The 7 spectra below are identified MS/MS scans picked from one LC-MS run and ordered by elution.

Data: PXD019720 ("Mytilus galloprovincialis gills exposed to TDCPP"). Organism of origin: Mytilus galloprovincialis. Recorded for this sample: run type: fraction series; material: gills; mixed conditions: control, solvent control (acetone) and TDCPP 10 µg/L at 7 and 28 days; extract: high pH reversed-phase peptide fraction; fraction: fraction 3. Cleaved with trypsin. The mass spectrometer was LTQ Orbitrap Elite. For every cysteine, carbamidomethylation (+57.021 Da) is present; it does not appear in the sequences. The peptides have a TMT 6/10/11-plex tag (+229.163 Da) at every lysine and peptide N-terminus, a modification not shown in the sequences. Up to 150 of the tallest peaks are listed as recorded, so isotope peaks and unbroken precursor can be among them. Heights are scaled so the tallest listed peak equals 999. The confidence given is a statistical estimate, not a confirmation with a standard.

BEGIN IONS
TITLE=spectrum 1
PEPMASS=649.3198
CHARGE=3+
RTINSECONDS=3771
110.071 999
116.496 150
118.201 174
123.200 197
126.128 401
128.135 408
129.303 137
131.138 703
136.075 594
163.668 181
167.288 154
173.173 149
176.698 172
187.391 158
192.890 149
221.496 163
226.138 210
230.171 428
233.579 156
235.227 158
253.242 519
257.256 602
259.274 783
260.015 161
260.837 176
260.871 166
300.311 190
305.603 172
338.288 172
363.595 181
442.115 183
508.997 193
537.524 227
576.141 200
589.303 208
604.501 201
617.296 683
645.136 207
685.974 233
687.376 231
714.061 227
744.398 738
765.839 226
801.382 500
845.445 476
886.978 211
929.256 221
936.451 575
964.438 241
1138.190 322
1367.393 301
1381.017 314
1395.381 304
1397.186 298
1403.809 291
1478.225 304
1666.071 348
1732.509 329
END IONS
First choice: EEEPSYHTGPIGASSR
Match probability: 0.90
Marked peaks:
687.376 → y(7)
744.398 → y(8)
845.445 → y(9)
617.296 → b(3)
801.382 → b(5)
964.438 → b(6)
589.303 → a(3)
936.451 → a(6)
110.071 → imm. H
136.075 → imm. Y
230.171 → cleaved tag
126.128 → tag reporter
128.135 → tag reporter
131.138 → tag reporter

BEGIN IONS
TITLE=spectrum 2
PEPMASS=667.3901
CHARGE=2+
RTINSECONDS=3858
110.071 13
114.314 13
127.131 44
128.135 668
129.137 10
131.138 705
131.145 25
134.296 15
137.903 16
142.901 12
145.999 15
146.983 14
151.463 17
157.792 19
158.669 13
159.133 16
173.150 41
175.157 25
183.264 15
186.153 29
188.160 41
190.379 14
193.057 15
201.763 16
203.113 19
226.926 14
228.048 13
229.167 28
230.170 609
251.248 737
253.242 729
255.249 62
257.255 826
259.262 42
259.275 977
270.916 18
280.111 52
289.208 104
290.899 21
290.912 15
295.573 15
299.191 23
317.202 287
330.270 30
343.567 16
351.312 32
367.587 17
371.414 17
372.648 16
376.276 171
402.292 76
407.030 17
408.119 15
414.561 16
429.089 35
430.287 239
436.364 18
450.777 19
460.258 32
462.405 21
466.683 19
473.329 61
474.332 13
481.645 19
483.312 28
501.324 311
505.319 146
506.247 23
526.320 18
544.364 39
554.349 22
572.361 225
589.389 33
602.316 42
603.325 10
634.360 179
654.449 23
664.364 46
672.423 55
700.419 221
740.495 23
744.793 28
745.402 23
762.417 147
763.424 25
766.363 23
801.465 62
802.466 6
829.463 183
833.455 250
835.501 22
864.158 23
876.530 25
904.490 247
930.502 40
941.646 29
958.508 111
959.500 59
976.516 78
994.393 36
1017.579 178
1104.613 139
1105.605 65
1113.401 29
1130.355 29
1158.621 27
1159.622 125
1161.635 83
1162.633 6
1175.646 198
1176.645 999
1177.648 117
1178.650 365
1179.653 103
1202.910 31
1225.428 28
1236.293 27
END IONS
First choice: SLAAQEEK
Match probability: 0.99
Marked peaks:
376.276 → y(1)
505.319 → y(2)
634.360 → y(3)
762.417 → y(4)
833.455 → y(5)
904.490 → y(6)
1017.579 → y(7)
317.202 → b(1)
430.287 → b(2)
501.324 → b(3)
572.361 → b(4)
700.419 → b(5)
829.463 → b(6)
958.508 → b(7)
483.312 → b(3)-H2O
554.349 → b(4)-H2O
289.208 → a(1)
402.292 → a(2)
473.329 → a(3)
544.364 → a(4)
672.423 → a(5)
801.465 → a(6)
230.170 → cleaved tag
127.131 → tag reporter
128.135 → tag reporter
129.137 → tag reporter
131.138 → tag reporter
131.145 → tag reporter
474.332 → a(3) M+1
763.424 → y(4) M+1
802.466 → a(6) M+1

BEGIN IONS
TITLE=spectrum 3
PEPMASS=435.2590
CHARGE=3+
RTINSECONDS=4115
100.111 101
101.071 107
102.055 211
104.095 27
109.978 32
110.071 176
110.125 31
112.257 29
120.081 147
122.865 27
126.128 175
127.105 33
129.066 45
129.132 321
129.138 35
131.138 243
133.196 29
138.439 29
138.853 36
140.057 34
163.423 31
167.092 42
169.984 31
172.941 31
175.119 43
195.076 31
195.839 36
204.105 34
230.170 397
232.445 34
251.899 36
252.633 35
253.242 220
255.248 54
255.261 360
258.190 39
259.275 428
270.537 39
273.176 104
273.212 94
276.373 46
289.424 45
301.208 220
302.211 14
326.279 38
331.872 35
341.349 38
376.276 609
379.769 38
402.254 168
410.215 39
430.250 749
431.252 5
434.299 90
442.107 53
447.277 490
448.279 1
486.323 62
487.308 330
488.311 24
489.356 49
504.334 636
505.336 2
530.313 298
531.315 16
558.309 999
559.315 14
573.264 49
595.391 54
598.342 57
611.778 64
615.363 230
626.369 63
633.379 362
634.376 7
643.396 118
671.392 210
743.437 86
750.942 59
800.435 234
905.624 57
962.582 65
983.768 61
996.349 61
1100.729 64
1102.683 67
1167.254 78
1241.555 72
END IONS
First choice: AEQLEQK
Match probability: 0.99
Marked peaks:
376.276 → y(1)
504.334 → y(2)
633.379 → y(3)
301.208 → b(1)
430.250 → b(2)
558.309 → b(3)
671.392 → b(4)
800.435 → b(5)
486.323 → y(2)-H2O
487.308 → y(2)-NH3
615.363 → y(3)-H2O
273.212 → a(1)
402.254 → a(2)
530.313 → a(3)
643.396 → a(4)
101.071 → imm. Q
102.055 → imm. E
230.170 → cleaved tag
126.128 → tag reporter
129.132 → tag reporter
129.138 → tag reporter
131.138 → tag reporter
302.211 → b(1) M+1
431.252 → b(2) M+1
488.311 → y(2)-NH3 M+1
505.336 → y(2) M+1
531.315 → a(3) M+1
559.315 → b(3) M+1

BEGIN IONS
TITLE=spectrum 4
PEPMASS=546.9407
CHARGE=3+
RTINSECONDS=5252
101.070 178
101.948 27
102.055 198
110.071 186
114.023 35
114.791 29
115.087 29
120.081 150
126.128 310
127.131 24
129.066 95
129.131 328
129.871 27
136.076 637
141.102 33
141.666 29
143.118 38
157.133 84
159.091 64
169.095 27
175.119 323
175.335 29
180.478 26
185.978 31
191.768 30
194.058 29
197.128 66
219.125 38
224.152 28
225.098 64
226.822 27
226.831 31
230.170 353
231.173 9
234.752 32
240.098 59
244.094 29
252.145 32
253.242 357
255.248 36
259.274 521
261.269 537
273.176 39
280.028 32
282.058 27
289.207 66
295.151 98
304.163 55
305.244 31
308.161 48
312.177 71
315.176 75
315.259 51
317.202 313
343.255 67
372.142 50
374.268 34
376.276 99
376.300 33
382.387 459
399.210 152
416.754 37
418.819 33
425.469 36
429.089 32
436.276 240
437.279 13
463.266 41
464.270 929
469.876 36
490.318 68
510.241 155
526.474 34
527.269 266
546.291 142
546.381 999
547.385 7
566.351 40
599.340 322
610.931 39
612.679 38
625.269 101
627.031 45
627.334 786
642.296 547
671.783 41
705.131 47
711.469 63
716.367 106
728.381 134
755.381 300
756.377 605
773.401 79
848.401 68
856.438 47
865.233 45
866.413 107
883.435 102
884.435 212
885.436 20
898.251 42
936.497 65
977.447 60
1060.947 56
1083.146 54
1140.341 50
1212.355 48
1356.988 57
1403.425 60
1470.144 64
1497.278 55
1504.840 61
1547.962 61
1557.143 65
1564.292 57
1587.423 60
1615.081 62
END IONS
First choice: SFYEQLDQSHR
Match probability: 0.99
Marked peaks:
175.119 → y(1)
312.177 → y(2)
399.210 → y(3)
527.269 → y(4)
642.296 → y(5)
755.381 → y(6)
883.435 → y(7)
317.202 → b(1)
464.270 → b(2)
627.334 → b(3)
756.377 → b(4)
884.435 → b(5)
295.151 → y(2)-NH3
510.241 → y(4)-NH3
625.269 → y(5)-NH3
289.207 → a(1)
436.276 → a(2)
599.340 → a(3)
728.381 → a(4)
856.438 → a(5)
225.098 → int(SH)
244.094 → int(DQ)
101.070 → imm. Q
102.055 → imm. E
110.071 → imm. H
120.081 → imm. F
136.076 → imm. Y
230.170 → cleaved tag
126.128 → tag reporter
127.131 → tag reporter
129.131 → tag reporter
231.173 → cleaved tag M+1
437.279 → a(2) M+1
885.436 → b(5) M+1

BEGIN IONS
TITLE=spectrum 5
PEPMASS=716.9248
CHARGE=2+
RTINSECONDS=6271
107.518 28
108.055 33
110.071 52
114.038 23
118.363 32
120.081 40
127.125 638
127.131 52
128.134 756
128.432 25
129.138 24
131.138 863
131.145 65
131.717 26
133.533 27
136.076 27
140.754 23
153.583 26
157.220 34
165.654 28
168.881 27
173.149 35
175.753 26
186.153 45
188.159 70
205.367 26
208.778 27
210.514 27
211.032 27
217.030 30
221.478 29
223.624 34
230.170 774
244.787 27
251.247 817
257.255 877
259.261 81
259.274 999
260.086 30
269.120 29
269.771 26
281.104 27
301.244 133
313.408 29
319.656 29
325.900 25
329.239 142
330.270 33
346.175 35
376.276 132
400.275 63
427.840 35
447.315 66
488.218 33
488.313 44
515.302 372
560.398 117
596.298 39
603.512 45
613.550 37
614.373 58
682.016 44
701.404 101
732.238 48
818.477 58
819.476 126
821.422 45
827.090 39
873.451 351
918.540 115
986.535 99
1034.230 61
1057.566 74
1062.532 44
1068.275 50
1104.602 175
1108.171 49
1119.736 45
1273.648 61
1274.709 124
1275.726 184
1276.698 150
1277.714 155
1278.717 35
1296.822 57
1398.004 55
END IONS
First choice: VADVSGDIAK
Match probability: 0.99
Marked peaks:
376.276 → y(1)
447.315 → y(2)
560.398 → y(3)
819.476 → y(6)
918.540 → y(7)
1104.602 → y(9)
329.239 → b(1)
400.275 → b(2)
515.302 → b(3)
614.373 → b(4)
701.404 → b(5)
873.451 → b(7)
986.535 → b(8)
1057.566 → b(9)
301.244 → a(1)
260.086 → int(SGD)
230.170 → cleaved tag
127.125 → tag reporter
127.131 → tag reporter
128.134 → tag reporter
129.138 → tag reporter
131.138 → tag reporter
131.145 → tag reporter

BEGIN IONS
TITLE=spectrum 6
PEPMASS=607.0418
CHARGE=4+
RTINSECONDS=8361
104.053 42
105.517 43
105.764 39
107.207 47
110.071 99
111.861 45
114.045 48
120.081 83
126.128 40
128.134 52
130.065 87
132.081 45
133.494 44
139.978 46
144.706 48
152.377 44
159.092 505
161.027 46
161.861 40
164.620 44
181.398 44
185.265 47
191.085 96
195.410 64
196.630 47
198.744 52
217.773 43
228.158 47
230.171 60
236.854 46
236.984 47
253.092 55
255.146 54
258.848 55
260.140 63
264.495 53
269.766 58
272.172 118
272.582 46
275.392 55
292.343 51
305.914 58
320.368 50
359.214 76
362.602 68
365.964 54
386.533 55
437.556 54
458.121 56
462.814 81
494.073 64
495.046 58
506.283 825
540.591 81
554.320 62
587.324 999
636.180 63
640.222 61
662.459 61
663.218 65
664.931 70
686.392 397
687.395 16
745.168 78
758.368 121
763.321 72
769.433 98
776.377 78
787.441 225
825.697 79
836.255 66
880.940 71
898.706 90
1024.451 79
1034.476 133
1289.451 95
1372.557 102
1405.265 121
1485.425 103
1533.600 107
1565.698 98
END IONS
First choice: ELDVTWASMEFEHDPHPR
Match probability: 0.90
Marked peaks:
272.172 → y(2)
506.283 → y(4)
758.368 → y(6)
1034.476 → y(8)
359.214 → b(1)
587.324 → b(3)
686.392 → b(4)
787.441 → b(5)
255.146 → y(2)-NH3
769.433 → b(5)-H2O
253.092 → int(HD)
104.053 → imm. M
110.071 → imm. H
120.081 → imm. F
159.092 → imm. W
230.171 → cleaved tag
126.128 → tag reporter
128.134 → tag reporter
687.395 → b(4) M+1

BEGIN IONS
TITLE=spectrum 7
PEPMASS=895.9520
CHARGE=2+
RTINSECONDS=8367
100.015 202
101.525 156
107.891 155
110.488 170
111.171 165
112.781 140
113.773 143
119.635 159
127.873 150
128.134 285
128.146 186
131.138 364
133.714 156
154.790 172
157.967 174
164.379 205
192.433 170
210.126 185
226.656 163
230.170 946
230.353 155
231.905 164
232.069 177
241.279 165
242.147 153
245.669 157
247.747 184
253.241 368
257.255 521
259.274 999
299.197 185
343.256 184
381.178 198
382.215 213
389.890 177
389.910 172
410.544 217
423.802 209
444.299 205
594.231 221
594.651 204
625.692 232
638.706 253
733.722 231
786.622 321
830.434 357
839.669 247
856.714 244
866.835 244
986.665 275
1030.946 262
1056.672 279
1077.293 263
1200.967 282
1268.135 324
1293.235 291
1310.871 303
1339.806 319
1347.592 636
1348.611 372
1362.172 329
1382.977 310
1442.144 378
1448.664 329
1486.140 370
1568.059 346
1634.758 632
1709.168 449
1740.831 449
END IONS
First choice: LTPECLAEMNEVR
Match probability: 0.90
Marked peaks:
1347.592 → y(11)
1448.664 → y(12)
343.256 → b(1)
444.299 → b(2)
830.434 → b(5)
230.170 → cleaved tag
128.134 → tag reporter
131.138 → tag reporter